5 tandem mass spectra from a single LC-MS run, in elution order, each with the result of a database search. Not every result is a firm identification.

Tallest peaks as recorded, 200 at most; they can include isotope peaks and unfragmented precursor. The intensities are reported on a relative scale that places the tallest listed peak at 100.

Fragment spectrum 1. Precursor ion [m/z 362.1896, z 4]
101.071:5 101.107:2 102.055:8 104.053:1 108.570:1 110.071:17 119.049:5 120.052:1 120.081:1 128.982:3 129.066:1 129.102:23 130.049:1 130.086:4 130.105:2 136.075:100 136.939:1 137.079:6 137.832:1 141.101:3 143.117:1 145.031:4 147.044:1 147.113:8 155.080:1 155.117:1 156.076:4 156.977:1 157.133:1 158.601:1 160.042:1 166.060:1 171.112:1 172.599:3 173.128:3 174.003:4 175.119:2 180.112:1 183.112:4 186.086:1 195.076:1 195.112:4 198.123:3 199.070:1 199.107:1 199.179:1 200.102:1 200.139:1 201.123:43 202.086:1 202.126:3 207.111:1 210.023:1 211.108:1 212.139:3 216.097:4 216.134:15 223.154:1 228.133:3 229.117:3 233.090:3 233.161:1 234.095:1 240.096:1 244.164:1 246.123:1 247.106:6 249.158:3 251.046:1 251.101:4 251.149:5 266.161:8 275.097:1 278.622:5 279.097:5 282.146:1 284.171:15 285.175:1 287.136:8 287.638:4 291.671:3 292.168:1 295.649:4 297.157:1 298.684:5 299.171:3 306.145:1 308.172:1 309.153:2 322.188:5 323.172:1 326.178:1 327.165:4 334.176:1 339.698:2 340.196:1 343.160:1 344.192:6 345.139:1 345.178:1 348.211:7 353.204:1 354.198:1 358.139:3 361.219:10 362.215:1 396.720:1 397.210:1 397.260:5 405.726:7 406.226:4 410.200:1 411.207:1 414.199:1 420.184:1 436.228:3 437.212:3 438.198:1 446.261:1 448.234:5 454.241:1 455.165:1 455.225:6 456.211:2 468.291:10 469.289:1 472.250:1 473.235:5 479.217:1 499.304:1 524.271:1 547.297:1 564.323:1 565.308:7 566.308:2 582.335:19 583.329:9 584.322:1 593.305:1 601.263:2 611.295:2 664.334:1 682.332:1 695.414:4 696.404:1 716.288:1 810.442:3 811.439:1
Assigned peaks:
- 101.071: immonium Q
- 101.107: a1
- 108.570: b2^2
- 110.071: immonium H
- 129.102: y1-H2O
- 130.086: y1-NH3
- 130.105: y1-H2O iso1
- 136.075: immonium Y
- 137.079: immonium Y iso1
- 147.113: y1
- 172.599: b3^2
- 186.086: internal-NA
- 198.123: b2-H2O
- 199.107: b2-NH3
- 200.139: internal-LN-CO
- 201.123: internal-DL-CO
- 202.126: internal-DL-CO iso1
- 216.097: internal-SQ
- 216.134: b2
- 223.154: internal-LH-CO
- 228.133: internal-LN
- 229.117: internal-DL
- 251.101: internal-YD-CO
- 251.149: internal-LH
- 266.161: y2-H2O
- 279.097: internal-YD
- 284.171: y2
- 285.175: y2 iso1
- 291.671: y5^2
- 299.171: internal-LNA
- 322.188: internal-ALH
- 326.178: b3-H2O
- 327.165: b3-NH3
- 339.698: y6-NH3^2
- 340.196: y6-NH3^2 iso1
- 343.160: internal-DLN
- 344.192: b3
- 345.139: internal-SQQ(+0.98)
- 348.211: y6^2
- 396.720: y7-H2O^2
- 397.210: y7-NH3^2
- 405.726: y7^2
- 406.226: y7^2 iso1
- 414.199: internal-DLNA
- 436.228: internal-NALH
- 455.225: b4-H2O
- 456.211: b4-NH3
- 468.291: y4
- 473.235: b4
- 565.308: y5-NH3
- 566.308: y5-NH3 iso1
- 582.335: y5
- 695.414: y6
- 810.442: y7
- 811.439: y7 iso1
Likeliest peptide: KSQQ(+0.98)YDLNALHK
Confidence: highly likely
Other contenders: KSQ(+0.98)QYDLNALHK (less likely)
Same sequence; the site is what is uncertain.

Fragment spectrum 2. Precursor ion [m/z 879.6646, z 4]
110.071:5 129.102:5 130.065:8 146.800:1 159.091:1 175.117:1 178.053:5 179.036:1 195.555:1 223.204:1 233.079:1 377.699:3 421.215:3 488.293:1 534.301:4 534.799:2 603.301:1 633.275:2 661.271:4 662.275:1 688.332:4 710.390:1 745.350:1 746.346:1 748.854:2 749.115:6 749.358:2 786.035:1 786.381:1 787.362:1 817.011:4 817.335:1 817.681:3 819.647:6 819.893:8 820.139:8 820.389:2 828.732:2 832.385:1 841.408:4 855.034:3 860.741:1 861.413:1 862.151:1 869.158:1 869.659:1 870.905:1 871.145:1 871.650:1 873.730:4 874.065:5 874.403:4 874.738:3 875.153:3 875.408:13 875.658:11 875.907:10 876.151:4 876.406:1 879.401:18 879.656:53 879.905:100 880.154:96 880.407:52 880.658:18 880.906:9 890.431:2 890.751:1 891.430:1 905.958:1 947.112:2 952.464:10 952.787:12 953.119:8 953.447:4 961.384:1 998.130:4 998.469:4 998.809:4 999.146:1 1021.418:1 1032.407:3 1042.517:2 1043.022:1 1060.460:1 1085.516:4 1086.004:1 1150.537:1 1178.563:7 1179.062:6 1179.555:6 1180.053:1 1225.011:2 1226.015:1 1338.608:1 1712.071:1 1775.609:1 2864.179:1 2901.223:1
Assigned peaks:
- 110.071: immonium H
- 159.091: immonium W
- 175.117: y1
- 377.699: y6^2
- 421.215: y7^2
- 488.293: y4
- 534.301: y9^2
- 534.799: y9^2 iso1
- 633.275: a5
- 661.271: b5
- 662.275: b5 iso1
- 786.035: y21^3
- 817.011: b22^3
- 828.732: y22^3
- 841.408: y7
- 875.153: p-H2O^4
- 875.408: p-NH3^4
- 875.658: p-NH3^4 iso1
- 875.907: p-NH3^4 iso2
- 876.151: p-NH3^4 iso3
- 879.656: p^4
- 879.905: p^4 iso1
- 880.154: p^4 iso2
- 880.407: p^4 iso3
- 890.431: y24^3
- 905.958: y15^2
- 952.464: y26^3
- 961.384: b8
- 998.130: y27^3
- 998.469: y27^3 iso1
- 998.809: y27^3 iso2
- 999.146: y27^3 iso3
- 1032.407: b9
- 1085.516: y19^2
- 1178.563: y21^2
- 1179.062: y21^2 iso1
- 1179.555: y21^2 iso2
- 1180.053: y21^2 iso3
- 1225.011: b22^2
Likeliest peptide: (-17.03)-QEPWHGENAKGESGQSTNREQDLLSHEQKGR
Confidence: highly likely

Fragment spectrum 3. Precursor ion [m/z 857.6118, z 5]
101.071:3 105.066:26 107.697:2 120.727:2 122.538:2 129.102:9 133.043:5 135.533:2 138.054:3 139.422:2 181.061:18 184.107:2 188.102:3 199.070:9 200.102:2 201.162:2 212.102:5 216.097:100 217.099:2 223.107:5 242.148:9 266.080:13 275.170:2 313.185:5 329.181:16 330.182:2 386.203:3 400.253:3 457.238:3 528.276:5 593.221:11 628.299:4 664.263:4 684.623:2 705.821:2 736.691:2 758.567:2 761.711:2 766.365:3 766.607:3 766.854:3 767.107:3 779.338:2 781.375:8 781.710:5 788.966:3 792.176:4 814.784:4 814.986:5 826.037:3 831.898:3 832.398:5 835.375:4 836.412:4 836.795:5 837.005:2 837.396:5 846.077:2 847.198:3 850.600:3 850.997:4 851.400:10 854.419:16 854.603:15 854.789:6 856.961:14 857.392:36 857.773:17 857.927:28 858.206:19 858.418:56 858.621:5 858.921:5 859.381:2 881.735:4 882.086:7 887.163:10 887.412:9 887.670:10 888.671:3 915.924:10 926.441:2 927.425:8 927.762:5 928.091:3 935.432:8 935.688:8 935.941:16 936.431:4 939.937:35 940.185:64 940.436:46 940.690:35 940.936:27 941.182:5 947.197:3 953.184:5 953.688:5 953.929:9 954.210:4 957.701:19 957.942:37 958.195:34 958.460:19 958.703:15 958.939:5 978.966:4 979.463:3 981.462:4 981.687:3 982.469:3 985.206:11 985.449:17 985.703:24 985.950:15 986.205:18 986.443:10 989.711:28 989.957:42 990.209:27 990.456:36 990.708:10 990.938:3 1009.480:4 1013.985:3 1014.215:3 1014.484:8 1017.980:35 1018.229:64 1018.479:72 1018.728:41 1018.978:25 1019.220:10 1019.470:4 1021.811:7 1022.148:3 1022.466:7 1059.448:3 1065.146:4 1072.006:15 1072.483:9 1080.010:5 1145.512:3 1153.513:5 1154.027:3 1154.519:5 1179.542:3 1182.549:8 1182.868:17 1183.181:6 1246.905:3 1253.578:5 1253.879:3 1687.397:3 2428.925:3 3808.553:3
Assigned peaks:
- 101.071: immonium Q
- 129.102: y1-H2O
- 188.102: a2
- 199.070: b2-NH3
- 216.097: b2
- 217.099: b2 iso1
- 275.170: y2
- 329.181: b3
- 330.182: b3 iso1
- 386.203: y3-H2O
- 457.238: b4
- 528.276: b5
- 628.299: y5
- 781.375: y21^3
- 781.710: y21^3 iso1
- 836.412: b8
- 881.735: y24^3
- 926.441: y16-H2O^2
- 927.425: y25^3
- 927.762: y25^3 iso1
- 928.091: y25^3 iso2
- 978.966: y17^2
- 979.463: y17^2 iso1
- 1021.811: y27^3
- 1022.148: y27^3 iso1
- 1072.006: y19^2
- 1182.549: y31^3
Likeliest peptide: SQIQAPNPKQEPWHGEN(+0.98)AKGESGQSTNREQDLLSHEQK
Confidence: less likely
Other contenders: SQIQAPN(+0.98)PKQEPWHGENAKGESGQSTNREQDLLSHEQK (less likely); SQIQAPNPKQ(+0.98)EPWHGENAKGESGQSTNREQDLLSHEQK (less likely); SQIQAPNPKQEPWHGENAKGESGQSTN(+0.98)REQDLLSHEQK (less likely)
Same sequence; the site is what is uncertain.

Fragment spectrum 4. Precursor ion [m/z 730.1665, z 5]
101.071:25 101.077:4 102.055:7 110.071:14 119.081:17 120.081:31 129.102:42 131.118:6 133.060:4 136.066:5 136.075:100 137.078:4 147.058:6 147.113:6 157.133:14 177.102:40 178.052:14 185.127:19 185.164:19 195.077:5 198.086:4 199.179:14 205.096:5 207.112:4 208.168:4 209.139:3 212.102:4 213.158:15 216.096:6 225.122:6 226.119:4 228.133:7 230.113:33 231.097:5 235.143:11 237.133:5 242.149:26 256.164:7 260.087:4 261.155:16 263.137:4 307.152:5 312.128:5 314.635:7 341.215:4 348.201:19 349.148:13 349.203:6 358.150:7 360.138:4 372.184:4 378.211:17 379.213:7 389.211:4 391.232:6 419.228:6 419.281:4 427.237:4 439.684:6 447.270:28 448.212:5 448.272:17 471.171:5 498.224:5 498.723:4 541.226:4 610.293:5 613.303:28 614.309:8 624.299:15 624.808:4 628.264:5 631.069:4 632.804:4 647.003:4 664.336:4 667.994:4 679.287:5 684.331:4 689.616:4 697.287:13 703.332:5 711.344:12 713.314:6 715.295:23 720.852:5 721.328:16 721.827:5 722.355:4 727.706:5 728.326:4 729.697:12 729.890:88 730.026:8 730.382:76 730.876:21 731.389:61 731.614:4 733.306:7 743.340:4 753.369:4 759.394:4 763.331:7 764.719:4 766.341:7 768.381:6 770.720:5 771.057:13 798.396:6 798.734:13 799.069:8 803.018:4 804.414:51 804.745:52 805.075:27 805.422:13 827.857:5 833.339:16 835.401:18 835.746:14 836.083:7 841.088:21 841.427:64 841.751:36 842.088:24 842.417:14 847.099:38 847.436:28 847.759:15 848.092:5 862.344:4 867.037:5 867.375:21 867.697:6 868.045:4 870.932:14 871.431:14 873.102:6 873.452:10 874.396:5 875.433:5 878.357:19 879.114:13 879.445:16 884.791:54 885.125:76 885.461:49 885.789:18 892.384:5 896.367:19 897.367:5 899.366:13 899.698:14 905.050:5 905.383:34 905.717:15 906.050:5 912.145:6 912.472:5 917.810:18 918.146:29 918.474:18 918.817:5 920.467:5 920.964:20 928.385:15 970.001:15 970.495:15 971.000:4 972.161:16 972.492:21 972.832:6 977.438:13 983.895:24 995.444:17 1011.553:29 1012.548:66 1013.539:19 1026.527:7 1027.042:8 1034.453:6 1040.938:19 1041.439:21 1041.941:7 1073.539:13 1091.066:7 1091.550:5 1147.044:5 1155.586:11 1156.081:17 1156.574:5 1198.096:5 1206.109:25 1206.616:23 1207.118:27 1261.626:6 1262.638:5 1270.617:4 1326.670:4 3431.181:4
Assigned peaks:
- 101.071: immonium Q
- 102.055: immonium E
- 110.071: immonium H
- 129.102: y1-H2O
- 136.075: immonium Y
- 137.078: immonium Y iso1
- 147.113: y1
- 212.102: b2-H2O
- 230.113: b2
- 261.155: y2
- 307.152: y5^2
- 341.215: internal-VLQ
- 360.138: internal-TEE
- 372.184: y3-NH3
- 389.211: y3
- 541.226: b6-H2O
- 613.303: y5
- 614.309: y5 iso1
- 628.264: b7-H2O
- 647.003: y16^3
- 715.295: b8-H2O
- 727.706: y18^3
- 728.326: y6
- 733.306: b8
- 770.720: y19^3
- 771.057: y19^3 iso1
- 804.414: y20^3
- 804.745: y20^3 iso1
- 805.075: y20^3 iso2
- 847.099: y21^3
- 847.436: y21^3 iso1
- 870.932: y14^2
- 871.431: y14^2 iso1
- 878.357: b9-H2O
- 884.791: y22^3
- 885.125: y22^3 iso1
- 885.461: y22^3 iso2
- 885.789: y22^3 iso3
- 896.367: b9
- 897.367: b9 iso1
- 917.810: y23^3
- 918.146: y23^3 iso1
- 918.474: y23^3 iso2
- 920.467: y15^2
- 970.001: y16^2
- 970.495: y16^2 iso1
- 971.000: y16^2 iso2
- 972.161: y24^3
- 972.492: y24^3 iso1
- 972.832: y24^3 iso2
- 977.438: b10-H2O
- 995.444: b10
- 1026.527: y17^2
- 1091.066: y18^2
- 1155.586: y19^2
- 1156.081: y19^2 iso1
- 1156.574: y19^2 iso2
- 1206.109: y20^2
- 1206.616: y20^2 iso1
- 1207.118: y20^2 iso2
- 1261.626: y21-NH3^2
- 1326.670: y22^2
Likeliest peptide: TQGGSQSSYVLQTEELVVNKQQRETKN(+0.98)SHQNK
Confidence: about even
Other contenders: TQGGSQSSYVLQTEELVVN(+0.98)KQQRETKNSHQNK (less likely); TQGGSQSSYVLQTEELVVNKQ(+0.98)QRETKNSHQNK (less likely); TQGGSQSSYVLQTEELVVNKQQ(+0.98)RETKNSHQNK (less likely)
Same sequence; the site is what is uncertain.

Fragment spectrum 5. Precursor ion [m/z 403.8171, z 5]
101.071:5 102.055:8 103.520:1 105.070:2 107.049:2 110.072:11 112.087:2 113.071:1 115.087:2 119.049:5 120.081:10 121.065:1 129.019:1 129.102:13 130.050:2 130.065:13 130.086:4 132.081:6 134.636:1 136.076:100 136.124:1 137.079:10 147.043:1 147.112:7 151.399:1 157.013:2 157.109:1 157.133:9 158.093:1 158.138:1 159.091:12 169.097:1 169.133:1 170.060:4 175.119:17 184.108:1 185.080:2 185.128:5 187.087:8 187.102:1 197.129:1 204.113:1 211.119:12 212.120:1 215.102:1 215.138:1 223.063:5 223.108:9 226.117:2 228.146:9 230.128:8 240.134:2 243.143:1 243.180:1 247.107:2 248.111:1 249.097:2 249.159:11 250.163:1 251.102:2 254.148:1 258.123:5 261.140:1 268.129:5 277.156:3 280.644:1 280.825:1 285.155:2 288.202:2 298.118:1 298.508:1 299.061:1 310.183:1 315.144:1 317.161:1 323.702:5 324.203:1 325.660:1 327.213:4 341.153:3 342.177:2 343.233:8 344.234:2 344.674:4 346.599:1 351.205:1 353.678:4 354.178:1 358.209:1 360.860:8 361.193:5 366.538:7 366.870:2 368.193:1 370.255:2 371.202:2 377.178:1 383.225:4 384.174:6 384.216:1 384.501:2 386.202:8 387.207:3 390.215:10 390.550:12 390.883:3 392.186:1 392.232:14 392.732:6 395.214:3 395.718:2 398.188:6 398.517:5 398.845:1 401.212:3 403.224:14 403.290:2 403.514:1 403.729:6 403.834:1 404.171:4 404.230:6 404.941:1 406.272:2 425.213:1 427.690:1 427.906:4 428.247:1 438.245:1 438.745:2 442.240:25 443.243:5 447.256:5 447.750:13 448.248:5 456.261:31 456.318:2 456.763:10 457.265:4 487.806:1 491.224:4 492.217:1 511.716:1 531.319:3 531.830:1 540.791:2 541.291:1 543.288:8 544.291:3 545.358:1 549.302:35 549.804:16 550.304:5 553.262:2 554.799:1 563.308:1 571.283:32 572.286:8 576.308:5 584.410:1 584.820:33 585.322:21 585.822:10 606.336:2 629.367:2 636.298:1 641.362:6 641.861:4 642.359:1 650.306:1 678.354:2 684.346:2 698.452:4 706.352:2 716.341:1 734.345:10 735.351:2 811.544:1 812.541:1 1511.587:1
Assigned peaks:
- 101.071: immonium Q
- 102.055: immonium E
- 110.072: immonium H
- 112.087: immonium R-NH3
- 136.076: immonium Y
- 137.079: immonium Y iso1
- 157.109: y1-H2O
- 157.133: internal-LA-CO
- 158.093: y1-NH3
- 158.138: internal-LA-CO iso1
- 159.091: immonium W
- 175.119: y1
- 185.128: internal-LA
- 197.129: internal-TL-H2O
- 211.119: b2-NH3
- 212.120: b2-NH3 iso1
- 215.102: internal-VD
- 215.138: internal-TL
- 228.146: b2
- 230.128: internal-AW-CO
- 249.159: internal-YL-CO
- 250.163: internal-YL-CO iso1
- 258.123: internal-AW
- 277.156: internal-YL
- 310.183: b3-NH3
- 315.144: internal-WQ
- 323.702: y5^2
- 324.203: y5^2 iso1
- 327.213: b3
- 366.538: y8^3
- 366.870: y8^3 iso1
- 371.202: internal-RVD
- 383.225: y6-H2O^2
- 390.215: y9^3
- 390.550: y9^3 iso1
- 390.883: y9^3 iso2
- 392.232: y6^2
- 392.732: y6^2 iso1
- 425.213: b4-NH3
- 427.906: y10^3
- 442.240: b4
- 443.243: b4 iso1
- 447.256: y7-H2O^2
- 447.750: y7-NH3^2
- 448.248: y7-NH3^2 iso1
- 456.261: y7^2
- 456.763: y7^2 iso1
- 457.265: y7^2 iso2
- 540.791: y8-NH3^2
- 541.291: y8-NH3^2 iso1
- 543.288: a5
- 544.291: a5 iso1
- 549.302: y8^2
- 549.804: y8^2 iso1
- 550.304: y8^2 iso2
- 571.283: b5
- 572.286: b5 iso1
- 576.308: y9-NH3^2
- 584.820: y9^2
- 585.322: y9^2 iso1
- 585.822: y9^2 iso2
- 629.367: y5-NH3
- 641.362: y10^2
- 641.861: y10^2 iso1
- 642.359: y10^2 iso2
- 706.352: a6
- 716.341: b6-H2O
- 734.345: b6
- 735.351: b6 iso1
Likeliest peptide: ARVDEYLAWQHTTLRR
Confidence: almost certain

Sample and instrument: Derived from Homo sapiens. Sample details: material: ejaculated spermatozoa. The digest was prepared with trypsin. These are HCD spectra.